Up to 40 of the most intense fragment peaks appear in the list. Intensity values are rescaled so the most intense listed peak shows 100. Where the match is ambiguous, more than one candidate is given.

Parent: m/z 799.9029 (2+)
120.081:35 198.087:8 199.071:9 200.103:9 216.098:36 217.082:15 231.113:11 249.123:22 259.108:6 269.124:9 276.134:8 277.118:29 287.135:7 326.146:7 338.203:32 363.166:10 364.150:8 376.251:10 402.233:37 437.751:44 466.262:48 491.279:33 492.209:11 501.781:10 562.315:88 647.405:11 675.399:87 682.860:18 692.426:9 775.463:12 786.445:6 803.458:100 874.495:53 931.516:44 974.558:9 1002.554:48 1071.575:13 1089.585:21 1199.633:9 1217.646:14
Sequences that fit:
- (tmtpro)-ADALQAGASQFES [0.99]
Mods: a TMTpro tag on the N-terminus
Formula: C62[13C]7H108N16[15N]2O25
Calculated monoisotopic mass: 1597.7909 Da
Share of listed intensity explained: 77%
Order not fixed by the main ion series: F11-S13
Peak assignments:
b1+ 376.251
b2+ 491.279
b3+ 562.315
b4+ 675.399
b5+ 803.458
b6+ 874.495
b7+ 931.516
b8+ 1002.554
b9+ 1089.585
b10+ 1217.646
y2-H2O+ 217.082
y3-H2O+ 364.150
y4-H2O+ 492.209
b9-H2O+ 1071.575
b10-H2O+ 1199.633
a4+ 647.405
a5+ 775.463
a8+ 974.558
int SQ-H2O 198.087
int QA 200.103
int SQ 216.098
int FE-CO 249.123
int FE-H2O 259.108
int ASQ-H2O 269.124
int QF 276.134
int FE 277.118
int ASQ 287.135
int SQF 363.166
Imm-F 120.081

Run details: Sample from Mus musculus. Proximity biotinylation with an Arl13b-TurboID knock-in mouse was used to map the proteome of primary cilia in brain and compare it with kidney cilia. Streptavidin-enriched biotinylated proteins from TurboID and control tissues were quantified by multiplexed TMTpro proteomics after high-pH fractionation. Sample conditions: extract: streptavidin-enriched biotinylated proteins; fraction: fraction 4. Proteolysis: trypsin. Peptide fragmentation: HCD.